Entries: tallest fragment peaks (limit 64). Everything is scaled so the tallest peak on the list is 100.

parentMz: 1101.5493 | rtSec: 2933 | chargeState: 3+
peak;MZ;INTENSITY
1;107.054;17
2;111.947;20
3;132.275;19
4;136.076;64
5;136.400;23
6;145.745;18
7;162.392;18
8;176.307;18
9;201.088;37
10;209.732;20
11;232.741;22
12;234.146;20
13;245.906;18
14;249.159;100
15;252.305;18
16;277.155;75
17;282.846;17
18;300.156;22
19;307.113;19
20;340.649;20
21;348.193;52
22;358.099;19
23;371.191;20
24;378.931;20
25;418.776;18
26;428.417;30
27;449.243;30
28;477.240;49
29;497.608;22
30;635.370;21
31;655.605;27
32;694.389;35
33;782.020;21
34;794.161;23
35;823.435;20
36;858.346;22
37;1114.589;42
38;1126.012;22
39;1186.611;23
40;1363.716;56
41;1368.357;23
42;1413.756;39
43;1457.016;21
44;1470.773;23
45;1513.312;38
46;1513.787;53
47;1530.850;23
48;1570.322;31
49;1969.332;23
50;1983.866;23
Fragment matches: y2 +SK = 234.146, y6 = 694.389, y7 +E = 823.435, b2 +YL = 277.155, b3 +A = 348.193, b4 +E = 477.240, b15 = 1530.850, b14-18 = 1413.756, b15-17 = 1513.787, a2 = 249.159, a4 = 449.243, AEV internal = 300.156, immonium Y = 136.076
Putative peptide: YLAEVAAGDDKKGIVDQSQQAYQEAFEISK via the M+1 peak, tentative

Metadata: The origin of the sample is Homo sapiens. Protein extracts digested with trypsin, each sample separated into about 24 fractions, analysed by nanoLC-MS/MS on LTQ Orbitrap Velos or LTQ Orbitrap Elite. The digesting enzyme was trypsin. Acquired with HCD fragmentation.